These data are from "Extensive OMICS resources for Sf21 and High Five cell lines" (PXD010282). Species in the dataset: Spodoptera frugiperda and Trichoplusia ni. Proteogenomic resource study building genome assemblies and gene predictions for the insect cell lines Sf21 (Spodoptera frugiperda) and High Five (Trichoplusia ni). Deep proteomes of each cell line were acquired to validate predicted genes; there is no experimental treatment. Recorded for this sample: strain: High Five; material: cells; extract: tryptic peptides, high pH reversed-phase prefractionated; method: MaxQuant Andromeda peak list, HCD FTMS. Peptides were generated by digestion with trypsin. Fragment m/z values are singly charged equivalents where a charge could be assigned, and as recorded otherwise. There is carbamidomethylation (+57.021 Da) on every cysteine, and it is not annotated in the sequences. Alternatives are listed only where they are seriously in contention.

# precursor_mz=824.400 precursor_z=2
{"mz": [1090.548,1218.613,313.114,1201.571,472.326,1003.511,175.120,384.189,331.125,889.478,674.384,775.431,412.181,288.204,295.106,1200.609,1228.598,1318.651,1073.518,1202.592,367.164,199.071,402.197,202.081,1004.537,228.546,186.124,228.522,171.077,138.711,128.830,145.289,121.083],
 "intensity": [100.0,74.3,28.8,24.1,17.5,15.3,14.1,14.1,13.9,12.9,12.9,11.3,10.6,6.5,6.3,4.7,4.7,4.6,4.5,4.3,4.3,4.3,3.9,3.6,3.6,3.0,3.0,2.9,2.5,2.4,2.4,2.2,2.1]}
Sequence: ESNVQSNNTSDAILR
Posterior probability: 0.99
Elemental formula: C65H110N22O28; Explained intensity: 84%; Bond coverage: 10 of 14; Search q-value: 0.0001; From protein: BRISC complex subunit FAM175B-like (LOC113497959, A0A7E5VZ35)
Labelled peaks: 175.12 [y1], 199.07 [b2-H2O], 202.08 [int. SN], 288.20 [y2], 313.11 [b3-H2O], 331.13 [b3], 412.18 [b4-H2O], 472.33 [y4], 674.38 [y6], 775.43 [y7], 889.48 [y8], 1003.51 [y9], 1073.52 [y10-NH3], 1090.55 [y10], 1200.61 [y11-H2O], 1201.57 [y11-NH3], 1218.61 [y11]